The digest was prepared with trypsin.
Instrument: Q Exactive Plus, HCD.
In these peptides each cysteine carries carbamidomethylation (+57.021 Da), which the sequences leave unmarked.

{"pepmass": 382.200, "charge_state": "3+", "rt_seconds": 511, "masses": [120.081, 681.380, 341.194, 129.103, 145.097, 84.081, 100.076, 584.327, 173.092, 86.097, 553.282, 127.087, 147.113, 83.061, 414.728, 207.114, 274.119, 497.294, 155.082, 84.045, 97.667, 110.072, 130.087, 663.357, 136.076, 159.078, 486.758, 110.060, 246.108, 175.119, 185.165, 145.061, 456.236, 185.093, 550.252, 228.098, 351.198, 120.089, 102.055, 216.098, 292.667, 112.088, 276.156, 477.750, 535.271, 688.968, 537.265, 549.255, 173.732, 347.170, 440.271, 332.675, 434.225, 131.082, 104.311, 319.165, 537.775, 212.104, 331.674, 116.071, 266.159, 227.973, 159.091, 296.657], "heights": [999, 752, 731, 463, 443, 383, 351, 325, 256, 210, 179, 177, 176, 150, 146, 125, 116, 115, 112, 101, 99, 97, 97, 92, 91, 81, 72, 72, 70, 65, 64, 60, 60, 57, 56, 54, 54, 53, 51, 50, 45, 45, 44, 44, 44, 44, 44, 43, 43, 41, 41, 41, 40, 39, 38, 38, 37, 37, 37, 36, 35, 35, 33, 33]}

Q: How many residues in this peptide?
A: Length: 11 residues.

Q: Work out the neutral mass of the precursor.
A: Taking the proton mass 1.00728 off the m/z and then multiplying by 3 gives 1143.578 Da.

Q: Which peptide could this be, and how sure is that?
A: ATGSFPSGHRK (0.99)

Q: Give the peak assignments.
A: 84.081 is Imm-K-NH3, 110.072 is Imm-H, 112.088 is Imm-R-NH3, 120.081 is Imm-F, 129.103 is y1-H2O, 130.087 is y1-NH3, 131.082 is internal TG-CO, 145.061 is internal GS, 145.097 is a2, 147.113 is y1, 155.082 is b2-H2O, 159.078 is internal TG, 173.092 is b2, 185.093 is internal PS, 212.104 is b3-H2O, 228.098 is internal TGS-H2O, 246.108 is internal TGS, 292.667 is y5(2+), 341.194 is y6(2+), 414.728 is y7(2+), 440.271 is y3, 477.750 is y9-H2O(2+), 486.758 is y9(2+), 497.294 is y4, 535.271 is internal PSGHR, 584.327 is y5, 681.380 is y6

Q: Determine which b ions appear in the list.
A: b2.

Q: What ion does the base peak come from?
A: m/z 120.081 is Imm-F: the immonium ion of phenylalanine.

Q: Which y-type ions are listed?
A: y1, y3, y4, y5, y6, y7 and y9.